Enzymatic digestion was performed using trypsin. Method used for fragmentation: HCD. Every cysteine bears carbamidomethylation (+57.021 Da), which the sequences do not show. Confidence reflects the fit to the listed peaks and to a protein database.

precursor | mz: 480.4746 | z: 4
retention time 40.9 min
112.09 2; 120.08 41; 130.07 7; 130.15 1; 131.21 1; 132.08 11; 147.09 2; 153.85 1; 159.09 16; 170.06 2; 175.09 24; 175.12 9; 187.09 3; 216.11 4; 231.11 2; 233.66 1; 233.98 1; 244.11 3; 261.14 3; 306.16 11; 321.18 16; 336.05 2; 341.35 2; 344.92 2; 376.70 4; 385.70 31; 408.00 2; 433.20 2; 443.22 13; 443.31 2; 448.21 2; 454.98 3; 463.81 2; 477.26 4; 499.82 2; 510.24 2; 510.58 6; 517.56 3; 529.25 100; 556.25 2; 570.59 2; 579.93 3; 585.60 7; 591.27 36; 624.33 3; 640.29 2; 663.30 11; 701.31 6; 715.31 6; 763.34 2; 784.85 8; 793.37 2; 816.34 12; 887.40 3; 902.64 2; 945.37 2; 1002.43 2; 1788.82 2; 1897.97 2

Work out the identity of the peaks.
y1 at 175.12, y4++ at 321.18, y5++ at 385.70, y6++ at 443.22, y10+++ at 448.21, y11+++ at 510.24, y12++ at 793.37, y12+++ at 529.25, y13+++ at 591.27, y3-NH3 at 477.26, y4-NH3 at 624.33, y5-H2O++ at 376.70, y8-H2O++ at 556.25, y10-NH3++ at 663.30, y12-NH3++ at 784.85, a2 at 306.16, internal WG-CO at 216.11, internal WG at 244.11, imm(R-NH3) at 112.09, imm(F) at 120.08, imm(W) at 159.09

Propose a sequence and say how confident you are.
FWGWGREDDEFYRR
Certainty: near certain, 99%
Also possible: none in contention

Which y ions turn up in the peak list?
y1, y4, y5, y6, y10, y11, y12 and y13.

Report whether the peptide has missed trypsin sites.
Yes; the enzyme missed 2, after R6 and R13.

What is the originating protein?
Beta-1,4-galactosyltransferase 7 (B4GALT7, Q9UBV7), residues 221 to 234.